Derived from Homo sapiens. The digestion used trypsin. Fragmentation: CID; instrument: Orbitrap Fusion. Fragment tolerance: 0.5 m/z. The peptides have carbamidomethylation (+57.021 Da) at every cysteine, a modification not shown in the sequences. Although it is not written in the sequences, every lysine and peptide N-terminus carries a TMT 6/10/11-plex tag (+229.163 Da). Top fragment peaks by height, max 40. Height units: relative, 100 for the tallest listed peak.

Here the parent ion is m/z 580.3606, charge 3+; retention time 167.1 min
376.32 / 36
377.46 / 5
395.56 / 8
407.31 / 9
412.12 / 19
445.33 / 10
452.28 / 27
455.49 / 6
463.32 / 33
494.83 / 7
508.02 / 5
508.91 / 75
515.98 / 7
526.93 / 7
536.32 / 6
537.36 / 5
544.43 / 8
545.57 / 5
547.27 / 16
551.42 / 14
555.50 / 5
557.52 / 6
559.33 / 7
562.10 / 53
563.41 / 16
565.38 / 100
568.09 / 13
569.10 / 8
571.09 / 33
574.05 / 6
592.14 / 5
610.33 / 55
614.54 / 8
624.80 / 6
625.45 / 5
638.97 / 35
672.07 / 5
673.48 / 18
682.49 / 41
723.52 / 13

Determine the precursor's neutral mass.
1738.060 Da, where the mass equals 3 times (m/z − 1.00728).

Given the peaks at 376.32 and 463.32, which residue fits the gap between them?
They sit 87.00 apart, and that matches serine (S) (residue mass 87.03).

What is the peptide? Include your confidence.
- YHFLILLFSK, probability 99%

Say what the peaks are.
y1 at 376.32, y2 at 463.32, y3 at 610.33, y4 at 723.52, b5²⁺ at 452.28, b6²⁺ at 508.91, b7²⁺ at 565.38, b8²⁺ at 638.97, b9²⁺ at 682.49, y2-H2O at 445.33, y1 iso1 at 377.46